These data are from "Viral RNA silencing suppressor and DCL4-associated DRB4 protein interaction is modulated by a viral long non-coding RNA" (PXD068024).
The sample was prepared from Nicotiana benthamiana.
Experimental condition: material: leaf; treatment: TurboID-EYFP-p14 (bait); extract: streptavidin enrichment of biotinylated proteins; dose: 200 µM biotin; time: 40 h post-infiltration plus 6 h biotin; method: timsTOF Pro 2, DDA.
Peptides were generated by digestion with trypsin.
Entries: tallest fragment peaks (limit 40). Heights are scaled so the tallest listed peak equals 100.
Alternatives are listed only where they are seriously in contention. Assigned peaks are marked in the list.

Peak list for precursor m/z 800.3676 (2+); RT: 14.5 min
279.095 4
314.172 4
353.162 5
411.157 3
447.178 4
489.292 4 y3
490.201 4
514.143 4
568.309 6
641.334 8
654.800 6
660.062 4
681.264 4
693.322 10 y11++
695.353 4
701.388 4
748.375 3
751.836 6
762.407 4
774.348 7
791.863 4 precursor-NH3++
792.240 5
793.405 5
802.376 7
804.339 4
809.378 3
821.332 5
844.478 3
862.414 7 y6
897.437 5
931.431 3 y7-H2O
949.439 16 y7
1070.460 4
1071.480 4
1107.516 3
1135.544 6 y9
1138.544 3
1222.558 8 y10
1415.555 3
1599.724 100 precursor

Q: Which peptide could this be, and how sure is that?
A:
  VDYSSVSDEEWRK - firm, 99%

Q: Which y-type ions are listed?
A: y3, y6, y7, y9, y10 and y11.

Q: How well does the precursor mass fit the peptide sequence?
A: With a calculated m/z of 800.3679, the error comes to -0.4 ppm.

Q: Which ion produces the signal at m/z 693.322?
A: The signal at m/z 693.322 corresponds to y11++, namely the last 11 residues (YSSVSDEEWRK), charge 2+.